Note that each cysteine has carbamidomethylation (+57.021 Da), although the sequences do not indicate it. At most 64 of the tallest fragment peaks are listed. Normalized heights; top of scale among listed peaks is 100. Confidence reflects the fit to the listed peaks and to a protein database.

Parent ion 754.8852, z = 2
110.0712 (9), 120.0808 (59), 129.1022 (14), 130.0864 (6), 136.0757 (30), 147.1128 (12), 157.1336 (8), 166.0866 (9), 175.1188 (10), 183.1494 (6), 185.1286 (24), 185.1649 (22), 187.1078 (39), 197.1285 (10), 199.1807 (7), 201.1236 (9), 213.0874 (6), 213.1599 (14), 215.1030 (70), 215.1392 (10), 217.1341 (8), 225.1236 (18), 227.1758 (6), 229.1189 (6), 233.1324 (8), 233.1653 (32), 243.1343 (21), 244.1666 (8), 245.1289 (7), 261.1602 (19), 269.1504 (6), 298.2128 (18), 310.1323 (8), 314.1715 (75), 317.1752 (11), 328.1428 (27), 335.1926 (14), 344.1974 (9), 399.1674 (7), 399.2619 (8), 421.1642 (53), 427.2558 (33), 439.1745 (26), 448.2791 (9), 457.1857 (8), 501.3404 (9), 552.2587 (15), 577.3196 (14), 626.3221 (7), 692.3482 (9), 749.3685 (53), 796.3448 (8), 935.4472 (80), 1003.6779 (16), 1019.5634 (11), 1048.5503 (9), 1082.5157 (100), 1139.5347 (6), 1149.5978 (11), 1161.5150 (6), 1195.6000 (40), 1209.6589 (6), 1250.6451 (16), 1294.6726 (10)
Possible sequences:
#1 DVVIFWGDELTSK 99%
Calculated mass: 1507.7559 Da; Explained intensity: 64%; Precursor neutral mass: 1507.756 Da
Explained peaks: 120.0808 imm. F, 129.1022 y1-18, 130.0864 y1-17, 147.1128 y1, 185.1649 int. VI-28, 187.1078 a2, 197.1285 int. LT-18, 213.1599 int. VI, 215.1030 b2, 215.1392 int. LT, 225.1236 int. EL-18, 233.1653 int. IF-28, 243.1343 int. EL, 261.1602 int. IF, 314.1715 b3, 335.1926 y3, 399.2619 a4, 427.2558 b4, 448.2791 y4, 577.3196 y5, 692.3482 y6, 749.3685 y7, 935.4472 y8, 1082.5157 y9, 1195.6000 y10, 1294.6726 y11

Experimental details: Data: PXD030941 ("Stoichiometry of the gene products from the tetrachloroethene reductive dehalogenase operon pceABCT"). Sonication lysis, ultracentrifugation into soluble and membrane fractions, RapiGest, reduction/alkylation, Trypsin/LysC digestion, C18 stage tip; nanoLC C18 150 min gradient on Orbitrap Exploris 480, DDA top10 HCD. The protein sample was treated with trypsin for digestion. Mass spectrometer: Orbitrap Exploris 480.